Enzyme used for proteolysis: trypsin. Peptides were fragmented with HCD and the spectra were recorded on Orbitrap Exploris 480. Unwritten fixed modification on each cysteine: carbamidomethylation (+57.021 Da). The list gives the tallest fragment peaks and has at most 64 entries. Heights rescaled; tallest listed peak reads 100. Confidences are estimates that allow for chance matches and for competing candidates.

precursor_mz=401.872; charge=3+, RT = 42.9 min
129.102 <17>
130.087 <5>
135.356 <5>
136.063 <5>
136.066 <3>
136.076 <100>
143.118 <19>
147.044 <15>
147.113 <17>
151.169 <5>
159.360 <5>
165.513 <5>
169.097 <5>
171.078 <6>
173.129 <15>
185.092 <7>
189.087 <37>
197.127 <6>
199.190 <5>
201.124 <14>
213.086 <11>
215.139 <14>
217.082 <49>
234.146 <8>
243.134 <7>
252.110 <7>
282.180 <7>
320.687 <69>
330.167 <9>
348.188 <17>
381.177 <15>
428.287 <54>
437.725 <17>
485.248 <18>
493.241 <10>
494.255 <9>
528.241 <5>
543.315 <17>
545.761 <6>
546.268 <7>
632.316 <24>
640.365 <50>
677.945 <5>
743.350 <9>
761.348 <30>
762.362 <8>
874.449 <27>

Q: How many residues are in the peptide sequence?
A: 10 residues long.

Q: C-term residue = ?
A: K, that is, lysine.

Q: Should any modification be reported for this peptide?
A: No, there is none to report.

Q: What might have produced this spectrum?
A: {"LSELEFHNSK": "99%"}

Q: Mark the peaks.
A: 147.113 is y1, 234.146 is y2, 348.188 is y3, 485.248 is y4, 632.316 is y5, 761.348 is y6, 381.177 is y6++, 874.449 is y7, 437.725 is y7++, 545.761 is y9++, 201.124 is b2, 330.167 is b3, 129.102 is y1-H2O, 130.087 is y1-NH3, 743.350 is y6-H2O, 493.241 is y8-H2O++, 173.129 is a2

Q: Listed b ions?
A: b2 and b3.

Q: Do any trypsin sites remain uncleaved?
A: No missed cleavages.